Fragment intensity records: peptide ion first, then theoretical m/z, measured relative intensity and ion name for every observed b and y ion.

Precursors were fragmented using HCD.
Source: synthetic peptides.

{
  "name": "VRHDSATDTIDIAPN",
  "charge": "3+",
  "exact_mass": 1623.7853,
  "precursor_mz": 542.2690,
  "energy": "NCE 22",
  "mz": [133.0608, 230.1135, 301.1506, 441.7068, 492.2307, 548.7727, 606.2862, 662.8282, 698.3468, 1211.5651],
  "intensity": [30, 999, 50, 10, 30, 30, 579, 410, 699, 30],
  "ann": ["y1", "y2", "y3", "b8^2", "b9^2", "b10^2", "b11^2", "b12^2", "b13^2", "b11"]
}

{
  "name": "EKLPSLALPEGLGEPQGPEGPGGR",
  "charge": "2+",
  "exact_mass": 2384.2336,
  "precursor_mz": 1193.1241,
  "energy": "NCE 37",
  "mz": [175.1190, 232.1404, 258.1448, 371.2289, 386.2146, 443.2361, 468.2816, 572.2787, 668.3978, 669.3315, 726.3529, 739.4349, 767.3682, 852.5189, 854.4115, 951.4643, 1080.5068, 1137.5283, 1250.6124, 1307.6339, 1436.6764, 1533.7292, 1646.8132, 1717.8503, 1830.9344, 1917.9664],
  "intensity": [40, 20, 200, 440, 100, 539, 20, 10, 50, 100, 160, 120, 40, 80, 20, 709, 30, 170, 40, 210, 40, 999, 150, 130, 20, 20],
  "ann": ["y1", "y2", "b2", "b3", "y4", "y5", "b4", "y6", "b6", "y7", "y8", "b7", "y16^2", "b8", "y9", "y10", "y11", "y12", "y13", "y14", "y15", "y16", "y17", "y18", "y19", "y20"]
}

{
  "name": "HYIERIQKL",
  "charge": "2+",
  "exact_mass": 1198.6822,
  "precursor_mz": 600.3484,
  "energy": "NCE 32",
  "mz": [132.1019, 260.1969, 301.1295, 414.2136, 470.7536, 531.8190, 534.8011, 657.4406, 699.3573, 786.4832, 899.5673, 940.4999, 1062.6306],
  "intensity": [40, 110, 559, 40, 50, 100, 230, 80, 50, 220, 959, 100, 999],
  "ann": ["y1", "y2", "b2", "b3", "b7^2", "y8^2", "b8^2", "y5", "b5", "y6", "y7", "b7", "y8"]
}

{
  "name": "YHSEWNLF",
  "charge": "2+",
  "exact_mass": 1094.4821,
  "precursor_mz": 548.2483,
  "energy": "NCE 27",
  "mz": [166.0863, 279.1703, 301.1295, 409.1668, 517.2042, 703.2834, 817.3264, 930.4105],
  "intensity": [999, 170, 140, 50, 120, 100, 869, 410],
  "ann": ["y1", "y2", "b2", "b6^2", "b4", "b5", "b6", "b7"]
}

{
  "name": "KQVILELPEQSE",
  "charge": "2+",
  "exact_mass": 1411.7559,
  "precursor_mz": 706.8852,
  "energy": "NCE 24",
  "mz": [148.0604, 235.0925, 257.1608, 356.2292, 363.1510, 461.2920, 469.3133, 492.1936, 525.8134, 582.3973, 589.2464, 589.8426, 633.3586, 702.3304, 711.4399, 824.5240, 831.3730, 921.5768, 944.4571, 1050.6194, 1057.5411, 1178.6780, 1265.7100],
  "intensity": [80, 430, 20, 90, 140, 20, 230, 20, 30, 230, 999, 90, 190, 310, 340, 979, 60, 30, 90, 170, 30, 220, 20],
  "ann": ["y1", "y2", "b2", "b3", "y3", "b8^2", "b4", "y4", "b9^2", "b5", "y5", "b10^2", "b11^2", "y6", "b6", "b7", "y7", "b8", "y8", "b9", "y9", "b10", "b11"]
}

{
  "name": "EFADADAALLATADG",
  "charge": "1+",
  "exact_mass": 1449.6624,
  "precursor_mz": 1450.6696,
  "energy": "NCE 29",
  "mz": [348.1554, 434.1881, 463.1823, 534.2195, 649.2464, 660.3563, 720.2835, 791.3206, 904.4047, 1017.4888, 1088.5259],
  "intensity": [80, 80, 100, 150, 200, 70, 509, 999, 989, 490, 200],
  "ann": ["b3", "y5", "b4", "b5", "b6", "y7", "b7", "b8", "b9", "b10", "b11"]
}

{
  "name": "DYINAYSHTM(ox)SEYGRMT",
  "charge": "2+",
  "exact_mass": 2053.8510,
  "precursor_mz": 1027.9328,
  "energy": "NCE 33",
  "mz": [251.1060, 279.0975, 392.1816, 464.2286, 506.2245, 577.2617, 614.7579, 627.2919, 658.2739, 739.8056, 756.3345, 775.3242, 832.3456, 843.3665, 888.8876, 964.4159, 990.4019, 1091.4496, 1228.5085, 1315.5405],
  "intensity": [999, 819, 340, 170, 180, 480, 150, 350, 130, 90, 120, 100, 150, 200, 80, 100, 90, 220, 160, 150],
  "ann": ["y2", "b2", "b3", "y4", "b4", "b5", "y10^2", "y5", "y11^2", "y12^2", "y6", "y13^2", "y14^2", "y7", "y15^2", "b8", "y8", "y9", "y10", "y11"]
}

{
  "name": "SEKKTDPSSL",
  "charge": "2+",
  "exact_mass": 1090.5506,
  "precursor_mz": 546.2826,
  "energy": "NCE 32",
  "mz": [132.1019, 217.0819, 219.1339, 345.1768, 393.7032, 403.2187, 437.2193, 438.2453, 473.2718, 480.7353, 689.3464, 747.3883, 873.4312, 875.4833, 960.4633],
  "intensity": [529, 350, 999, 220, 220, 669, 370, 130, 480, 270, 989, 210, 350, 519, 240],
  "ann": ["y1", "b2", "y2", "b3", "b7^2", "y4", "b8^2", "y8^2", "b4", "b9^2", "b6", "y7", "b8", "y8", "b9"]
}

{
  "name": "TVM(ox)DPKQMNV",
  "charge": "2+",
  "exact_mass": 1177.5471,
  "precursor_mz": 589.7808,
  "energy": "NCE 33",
  "mz": [118.0863, 201.1234, 232.1292, 348.1588, 463.1857, 688.3334, 716.3760, 816.3920, 831.4029, 947.4325, 978.4383],
  "intensity": [190, 719, 310, 150, 100, 130, 999, 310, 160, 220, 490],
  "ann": ["y1", "b2", "y2", "b3", "b4", "b6", "y6", "b7", "y7", "b8", "y8"]
}

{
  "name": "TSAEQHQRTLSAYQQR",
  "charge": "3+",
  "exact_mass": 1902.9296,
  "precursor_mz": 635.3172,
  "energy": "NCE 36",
  "mz": [175.1190, 189.0870, 260.1241, 303.1775, 389.1667, 431.2361, 469.7256, 520.2494, 561.8044, 576.7914, 594.2994, 620.3074, 625.8336, 654.2842, 665.3365, 694.3631, 752.3686, 758.3924, 822.9137, 858.4323, 865.4526, 901.9482, 966.5003],
  "intensity": [150, 180, 40, 40, 40, 50, 90, 80, 180, 20, 140, 20, 500, 20, 170, 729, 450, 639, 559, 999, 120, 340, 140],
  "ann": ["y1", "b2", "b3", "y2", "b4", "y3", "b8^2", "b9^2", "y9^2", "b10^2", "y4", "b11^2", "y10^2", "b6", "y5", "y11^2", "y6", "y12^2", "y13^2", "y14^2", "y7", "y15^2", "y8"]
}

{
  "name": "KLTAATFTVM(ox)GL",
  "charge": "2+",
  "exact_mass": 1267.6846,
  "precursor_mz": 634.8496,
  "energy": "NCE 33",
  "mz": [132.1019, 189.1234, 242.1863, 336.1588, 343.2340, 414.2711, 417.7396, 435.2272, 485.3082, 536.2748, 586.3559, 683.3433, 733.4243, 834.4720, 933.5404, 1080.5758, 1137.5973],
  "intensity": [669, 549, 90, 999, 70, 70, 100, 80, 160, 40, 120, 20, 160, 300, 330, 50, 50],
  "ann": ["y1", "y2", "b2", "y3", "b3", "b4", "b8^2", "y4", "b5", "y5", "b6", "y6", "b7", "b8", "b9", "b10", "b11"]
}

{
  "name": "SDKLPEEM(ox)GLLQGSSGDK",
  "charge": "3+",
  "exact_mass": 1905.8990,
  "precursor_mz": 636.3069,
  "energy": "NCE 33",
  "mz": [147.1128, 203.0663, 262.1397, 319.1612, 331.1612, 339.6563, 396.1983, 400.1953, 406.1932, 444.2453, 473.7130, 493.2253, 502.2237, 541.2980, 550.2467, 558.7657, 615.3077, 670.3406, 678.3053, 732.3378, 788.8798, 791.3893, 799.3832, 904.4734, 946.4186, 961.4949, 1003.4401, 1108.5303, 1116.5242, 1229.6083, 1237.5729],
  "intensity": [110, 70, 70, 130, 130, 40, 50, 40, 180, 400, 60, 210, 100, 30, 969, 80, 60, 90, 549, 120, 20, 999, 140, 70, 40, 280, 330, 20, 150, 20, 20],
  "ann": ["y1", "b2", "y2", "y3", "b3", "y7^2", "y8^2", "b7^2", "y4", "b4", "b8^2", "y5", "b9^2", "b5", "y6", "b10^2", "b11^2", "b6", "y7", "y14^2", "y15^2", "y8", "b7", "y9", "b8", "y10", "b9", "y11", "b10", "b11", "y12"]
}

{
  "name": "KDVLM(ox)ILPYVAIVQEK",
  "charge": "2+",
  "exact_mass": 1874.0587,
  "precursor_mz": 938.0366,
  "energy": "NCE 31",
  "mz": [147.1128, 244.1292, 276.1554, 343.1976, 404.2140, 456.2816, 463.7726, 503.2824, 545.3043, 594.8385, 603.3171, 616.3665, 630.3571, 687.4036, 716.4011, 786.4720, 829.4852, 949.5353, 1046.5880, 1089.6013, 1159.6721, 1188.6697, 1259.7068, 1272.7562, 1372.7909, 1419.7916, 1471.8593, 1532.8756],
  "intensity": [60, 130, 130, 120, 210, 140, 30, 330, 80, 100, 120, 150, 170, 190, 240, 30, 440, 40, 999, 120, 360, 70, 190, 160, 40, 120, 30, 30],
  "ann": ["y1", "b2", "y2", "b3", "y3", "b4", "b8^2", "y4", "b9^2", "b10^2", "b5", "y5", "b11^2", "y6", "b6", "y7", "b7", "y8", "y9", "b9", "y10", "b10", "b11", "y11", "b12", "y12", "b13", "y13"]
}

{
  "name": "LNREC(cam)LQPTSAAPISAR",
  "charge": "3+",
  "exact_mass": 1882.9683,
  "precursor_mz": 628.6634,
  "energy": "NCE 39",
  "mz": [175.1190, 228.1343, 246.1561, 272.1661, 333.1881, 337.1580, 384.2354, 393.7000, 446.2722, 457.7293, 485.7694, 506.2556, 513.2780, 543.3250, 614.3621, 673.3086, 685.3992, 772.4312, 786.3927, 873.4789, 914.4512, 970.5316, 1098.5902],
  "intensity": [290, 30, 40, 130, 160, 120, 90, 50, 130, 30, 20, 10, 130, 999, 330, 480, 300, 649, 310, 290, 569, 679, 10],
  "ann": ["y1", "b2", "y2", "y5^2", "y3", "b5^2", "b3", "b6^2", "y4", "b7^2", "y10^2", "b8^2", "b4", "y5", "y6", "b5", "y7", "y8", "b6", "y9", "b7", "y10", "y11"]
}